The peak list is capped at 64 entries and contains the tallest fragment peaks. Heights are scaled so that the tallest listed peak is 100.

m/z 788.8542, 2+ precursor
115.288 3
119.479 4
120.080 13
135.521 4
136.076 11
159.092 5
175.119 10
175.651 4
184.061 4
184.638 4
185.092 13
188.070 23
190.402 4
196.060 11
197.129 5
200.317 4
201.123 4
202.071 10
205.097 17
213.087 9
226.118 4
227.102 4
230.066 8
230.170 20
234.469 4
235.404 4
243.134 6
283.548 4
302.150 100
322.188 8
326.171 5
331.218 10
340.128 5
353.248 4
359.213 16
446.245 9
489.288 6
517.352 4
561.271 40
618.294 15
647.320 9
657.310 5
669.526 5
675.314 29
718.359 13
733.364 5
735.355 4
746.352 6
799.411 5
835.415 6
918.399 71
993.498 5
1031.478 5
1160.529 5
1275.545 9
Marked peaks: y(1) 205.097, y(2) 302.150, b(1) 359.213, b(2) 446.245, b(3) 561.271, b(4) 618.294, b(5) 675.314, b(6) 746.352, b(8) 918.399, b(9) 1031.478, b(10) 1160.529, b(11) 1275.545, b(5)-H2O 657.310, a(1) 331.218, a(5) 647.320, a(6) 718.359, DP-CO internal 185.092, DP internal 213.087, LE internal 243.134, imm W 159.092, cleaved tag 230.170
Peptide call: [+229.1629]-ESDGGAGDLEDPW (high)
Share of listed intensity explained: 67%
Bond coverage: 11 of 12
Source protein: Isoform Beta-2 of Protein phosphatase 1B (PPM1B, O75688-2)
Protein's organism: Homo sapiens
Stretches of unproven order: G7-D8

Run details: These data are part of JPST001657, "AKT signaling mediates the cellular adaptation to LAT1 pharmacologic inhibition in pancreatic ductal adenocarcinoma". The biological source of the sample is Homo sapiens. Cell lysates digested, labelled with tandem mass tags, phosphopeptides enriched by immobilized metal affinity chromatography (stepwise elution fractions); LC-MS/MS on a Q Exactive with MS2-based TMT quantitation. Experimental condition: strain: MIA PaCa-2; material: cells. Proteolytic enzyme: trypsin. MS/MS acquired on Q Exactive.